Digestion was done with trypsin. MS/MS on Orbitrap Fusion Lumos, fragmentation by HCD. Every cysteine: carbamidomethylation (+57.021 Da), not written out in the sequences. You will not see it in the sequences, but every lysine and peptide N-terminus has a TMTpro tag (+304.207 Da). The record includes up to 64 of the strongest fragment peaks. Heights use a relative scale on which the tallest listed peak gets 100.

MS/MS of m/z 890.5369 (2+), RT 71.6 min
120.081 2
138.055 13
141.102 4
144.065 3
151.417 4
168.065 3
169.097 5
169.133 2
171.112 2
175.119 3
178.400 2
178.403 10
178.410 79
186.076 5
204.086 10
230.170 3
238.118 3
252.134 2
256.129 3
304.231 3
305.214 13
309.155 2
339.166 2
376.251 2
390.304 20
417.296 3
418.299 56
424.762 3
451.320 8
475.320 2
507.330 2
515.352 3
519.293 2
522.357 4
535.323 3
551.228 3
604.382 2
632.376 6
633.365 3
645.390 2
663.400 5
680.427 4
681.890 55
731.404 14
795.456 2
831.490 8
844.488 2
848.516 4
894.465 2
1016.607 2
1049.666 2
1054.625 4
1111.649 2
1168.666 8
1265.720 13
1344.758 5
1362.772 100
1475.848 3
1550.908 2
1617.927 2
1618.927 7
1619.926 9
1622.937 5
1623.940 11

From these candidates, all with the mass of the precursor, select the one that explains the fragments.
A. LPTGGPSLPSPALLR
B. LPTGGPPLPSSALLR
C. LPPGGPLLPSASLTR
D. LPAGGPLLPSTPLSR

Answer: C (LPPGGPLLPSASLTR). The counts of b and y ions that match are 7 for A, 7 for B, 13 for C and 7 for D.

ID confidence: near certain
What each peak is: 175.119 -> y1, 238.118 -> internal PSA-H2O, 252.134 -> internal PPG, 256.129 -> internal PSA, 305.214 -> cleaved tag, 309.155 -> internal PPGG, 390.304 -> a1, 418.299 -> b1, 515.352 -> b2, 519.293 -> internal PPGGPL, 535.323 -> internal PGGPLL, 633.365 -> y13++, 681.890 -> y14++, 731.404 -> y7, 844.488 -> y8, 1049.666 -> b8, 1054.625 -> y10, 1111.649 -> y11, 1168.666 -> y12, 1265.720 -> y13, 1344.758 -> y14-H2O, 1362.772 -> y14